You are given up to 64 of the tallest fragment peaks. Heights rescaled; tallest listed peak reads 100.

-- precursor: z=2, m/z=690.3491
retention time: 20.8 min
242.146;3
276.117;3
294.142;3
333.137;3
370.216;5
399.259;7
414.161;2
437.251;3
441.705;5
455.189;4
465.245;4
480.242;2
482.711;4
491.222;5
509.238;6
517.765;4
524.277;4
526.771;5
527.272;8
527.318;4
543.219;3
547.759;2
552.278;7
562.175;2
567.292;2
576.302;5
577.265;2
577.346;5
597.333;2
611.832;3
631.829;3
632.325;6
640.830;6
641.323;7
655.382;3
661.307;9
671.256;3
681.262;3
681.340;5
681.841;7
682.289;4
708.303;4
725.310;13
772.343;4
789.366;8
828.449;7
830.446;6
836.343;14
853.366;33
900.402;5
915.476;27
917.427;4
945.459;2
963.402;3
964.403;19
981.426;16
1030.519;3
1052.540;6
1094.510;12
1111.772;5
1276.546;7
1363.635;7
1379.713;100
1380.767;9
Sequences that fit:
1) ATLLQQSESQM(ox)K, probability 0.90
Precursor mass error: +5.4 ppm | Share of listed intensity explained: 33% | Bonds covered: 5 of 11 | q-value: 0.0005 | Observed mass: 1378.684 Da | Stretches of unproven order: A1-L3, S7-E8, S9-K12
Peaks accounted for: 399.259 [b4], 491.222 [y8++], 509.238 [y4], 527.318 [b5], 547.759 [y9++], 655.382 [b6], 681.340 [parent-H2O++], 681.841 [parent-H2O++ M+1], 725.310 [y6], 789.366 [y7-CH4SO], 836.343 [y7-NH3], 853.366 [y7], 917.427 [y8-CH4SO], 964.403 [y8-NH3], 981.426 [y8], 1030.519 [y9-CH4SO], 1094.510 [y9]

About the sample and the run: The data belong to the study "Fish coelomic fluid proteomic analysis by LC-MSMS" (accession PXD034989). Digestion protease: trypsin. Measurements were performed with timsTOF Pro as the instrument.